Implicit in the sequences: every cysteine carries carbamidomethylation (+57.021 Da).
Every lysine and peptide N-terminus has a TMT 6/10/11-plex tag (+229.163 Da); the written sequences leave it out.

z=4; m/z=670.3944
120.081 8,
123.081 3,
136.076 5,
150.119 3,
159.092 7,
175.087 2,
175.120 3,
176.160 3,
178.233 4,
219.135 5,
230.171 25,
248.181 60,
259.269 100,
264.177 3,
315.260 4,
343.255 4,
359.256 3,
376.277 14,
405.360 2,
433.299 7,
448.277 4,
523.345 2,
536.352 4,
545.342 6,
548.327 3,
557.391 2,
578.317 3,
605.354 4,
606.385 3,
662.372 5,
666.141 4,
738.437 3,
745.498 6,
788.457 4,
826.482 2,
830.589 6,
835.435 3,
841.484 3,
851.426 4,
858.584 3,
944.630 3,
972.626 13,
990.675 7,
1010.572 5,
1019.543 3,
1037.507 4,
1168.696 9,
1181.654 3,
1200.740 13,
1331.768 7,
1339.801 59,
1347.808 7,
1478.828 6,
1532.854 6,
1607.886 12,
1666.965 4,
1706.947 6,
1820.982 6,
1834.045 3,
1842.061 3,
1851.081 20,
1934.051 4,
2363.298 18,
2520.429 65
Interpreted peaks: none
Putative IDs: no reliable match
Observed mass: 2677.548 Da

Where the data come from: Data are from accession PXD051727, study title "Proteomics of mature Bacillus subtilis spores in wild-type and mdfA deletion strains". Organism: Bacillus subtilis PY79. Sample details: strain: PY79; material: mature spores; extract: high pH reversed-phase peptide fraction; fraction: 8. enzyme=trypsin. The instrument used was Orbitrap Fusion.